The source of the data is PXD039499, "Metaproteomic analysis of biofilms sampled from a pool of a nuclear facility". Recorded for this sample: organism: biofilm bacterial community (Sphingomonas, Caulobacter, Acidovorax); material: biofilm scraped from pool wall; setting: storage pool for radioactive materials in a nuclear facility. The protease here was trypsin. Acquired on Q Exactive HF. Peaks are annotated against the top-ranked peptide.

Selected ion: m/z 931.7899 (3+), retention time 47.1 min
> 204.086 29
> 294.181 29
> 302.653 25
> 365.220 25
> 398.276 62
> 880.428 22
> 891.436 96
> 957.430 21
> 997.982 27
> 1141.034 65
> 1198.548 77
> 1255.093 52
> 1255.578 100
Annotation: 294.18 -> y2; 365.22 -> y3; 891.44 -> y16 2+; 1141.03 -> y21 2+; 1198.55 -> y22 2+; 1255.09 -> y23 2+; 398.28 -> b4; 957.43 -> b18 2+
Sequences that fit:
1) GVKLDGETPDERPSSDTEPFSALAFK - 90%
Precursor error: -0.9 ppm | Matched intensity: 68% | Cleavages seen: 7 of 25 | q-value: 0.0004 | Order not fixed by the main ion series: G1-K3, G6-D10, E11-E18, P19-L23, F25-K26